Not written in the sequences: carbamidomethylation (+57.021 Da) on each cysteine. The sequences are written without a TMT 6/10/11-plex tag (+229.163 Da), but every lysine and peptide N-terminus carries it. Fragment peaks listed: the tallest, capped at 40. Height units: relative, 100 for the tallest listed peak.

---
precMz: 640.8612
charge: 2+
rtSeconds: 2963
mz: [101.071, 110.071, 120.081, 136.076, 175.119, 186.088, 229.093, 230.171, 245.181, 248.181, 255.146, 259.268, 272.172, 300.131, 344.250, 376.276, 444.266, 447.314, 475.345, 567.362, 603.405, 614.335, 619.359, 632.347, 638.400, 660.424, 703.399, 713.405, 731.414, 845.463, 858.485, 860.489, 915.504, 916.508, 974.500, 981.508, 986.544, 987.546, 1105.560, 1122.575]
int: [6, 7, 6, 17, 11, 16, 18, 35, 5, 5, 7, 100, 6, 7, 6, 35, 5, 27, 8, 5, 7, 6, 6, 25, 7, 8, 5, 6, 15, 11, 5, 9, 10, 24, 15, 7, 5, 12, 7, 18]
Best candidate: TVIAESFER, probability 0.60
Observed mass: 1279.708 Da
Matched peaks:
imm(F) 120.081
y1 175.119
cleaved tag 230.171
precursor-NH3++ 632.347

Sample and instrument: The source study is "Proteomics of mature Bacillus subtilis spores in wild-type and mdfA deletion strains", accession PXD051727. Source species: Bacillus subtilis PY79. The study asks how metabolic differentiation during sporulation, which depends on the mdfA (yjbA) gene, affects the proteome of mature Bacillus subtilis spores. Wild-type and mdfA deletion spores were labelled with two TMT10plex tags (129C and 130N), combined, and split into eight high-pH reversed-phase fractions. Experimental condition: strain: PY79; material: mature spores; extract: high pH reversed-phase peptide fraction; fraction: 2. The protein sample was treated with trypsin for digestion. Instrument of acquisition: Orbitrap Fusion.